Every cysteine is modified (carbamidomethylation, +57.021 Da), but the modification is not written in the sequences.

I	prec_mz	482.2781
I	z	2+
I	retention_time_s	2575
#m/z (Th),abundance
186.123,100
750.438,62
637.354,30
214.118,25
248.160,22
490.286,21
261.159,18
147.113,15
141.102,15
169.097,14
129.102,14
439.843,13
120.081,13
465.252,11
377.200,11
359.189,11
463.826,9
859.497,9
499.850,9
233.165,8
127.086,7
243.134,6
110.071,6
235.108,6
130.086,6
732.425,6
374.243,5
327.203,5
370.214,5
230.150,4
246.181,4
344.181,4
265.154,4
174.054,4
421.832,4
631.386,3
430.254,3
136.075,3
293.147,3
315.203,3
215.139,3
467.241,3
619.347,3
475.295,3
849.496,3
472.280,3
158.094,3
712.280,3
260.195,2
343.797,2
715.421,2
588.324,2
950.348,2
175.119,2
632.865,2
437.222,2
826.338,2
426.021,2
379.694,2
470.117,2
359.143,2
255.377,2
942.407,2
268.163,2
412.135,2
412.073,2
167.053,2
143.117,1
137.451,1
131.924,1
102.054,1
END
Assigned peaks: 147.113 [y1 +K], 248.160 [y2 +T], 377.200 [y3 +E], 490.286 [y4 +L], 637.354 [y5 +F], 750.438 [y6 +L], 214.118 [b2 +NV], 327.203 [b3 +L], 129.102 [y1-H2O], 130.086 [y1-NH3], 230.150 [y2-H2O], 359.189 [y3-H2O], 472.280 [y4-H2O], 619.347 [y5-H2O], 732.425 [y6-H2O], 186.123 [a2], 215.139 [int LE-CO], 233.165 [int LF-CO], 243.134 [int LE], 261.159 [int LF], 344.181 [int LET], 374.243 [int LFL], 102.054 [immonium E], 120.081 [immonium F]
Top hit: NVLFLETK
Assignment confidence: 0.99
Formula: C45H74N10O13
Monoisotopic mass: 962.5437 Da

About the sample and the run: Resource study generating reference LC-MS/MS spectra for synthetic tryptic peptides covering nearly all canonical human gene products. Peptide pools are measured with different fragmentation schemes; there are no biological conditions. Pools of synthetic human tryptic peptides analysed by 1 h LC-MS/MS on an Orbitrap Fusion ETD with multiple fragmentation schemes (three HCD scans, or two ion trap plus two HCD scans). The sample: run type: standard. Peptide fragmentation: HCD. These are synthetic peptides, not a digest.